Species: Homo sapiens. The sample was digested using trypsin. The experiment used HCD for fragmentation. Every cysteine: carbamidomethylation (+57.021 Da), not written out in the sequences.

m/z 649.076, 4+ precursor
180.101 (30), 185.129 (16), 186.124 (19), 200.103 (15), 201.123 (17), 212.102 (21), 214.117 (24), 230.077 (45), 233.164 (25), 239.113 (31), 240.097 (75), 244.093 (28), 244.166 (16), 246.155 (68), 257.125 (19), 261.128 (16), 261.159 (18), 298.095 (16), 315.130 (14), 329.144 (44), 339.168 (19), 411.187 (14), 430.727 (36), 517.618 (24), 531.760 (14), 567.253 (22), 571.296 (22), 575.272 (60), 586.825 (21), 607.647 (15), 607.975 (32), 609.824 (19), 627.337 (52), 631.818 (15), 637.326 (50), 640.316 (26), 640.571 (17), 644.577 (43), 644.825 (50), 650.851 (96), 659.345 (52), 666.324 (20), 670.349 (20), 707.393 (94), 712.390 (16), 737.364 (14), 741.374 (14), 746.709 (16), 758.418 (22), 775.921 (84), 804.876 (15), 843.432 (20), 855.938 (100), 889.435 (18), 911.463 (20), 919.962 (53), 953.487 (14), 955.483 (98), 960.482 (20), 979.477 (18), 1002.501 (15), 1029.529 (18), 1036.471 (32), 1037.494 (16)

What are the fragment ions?
int. LA at 185.129, int. NV-CO at 186.124, int. AQ at 200.103, int. SL at 201.123, int. NV at 214.117, int. DN at 230.077, b2-H2O at 239.113, b2-NH3 at 240.097, y2 at 246.155, b2 at 257.125, int. CH at 298.095, int. VDN at 329.144, b3-NH3 at 339.168, y7(2+) at 430.727, y13(3+) at 517.618, b5-H2O at 567.253, y10(2+) at 586.825, y16(3+) at 637.326, parent-H2O(4+) at 644.577, parent-NH3(4+) at 644.825, y11(2+) at 650.851, b6-H2O at 666.324, y17(3+) at 670.349, y12(2+) at 707.393, b7-H2O at 737.364, y19(3+) at 746.709, y13(2+) at 775.921, y7-NH3 at 843.432, y14(2+) at 855.938, y15(2+) at 919.962, y16(2+) at 955.483

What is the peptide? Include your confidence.
QQVDNVAQCHIQLAQSLREEAR
Confidence in the match: confident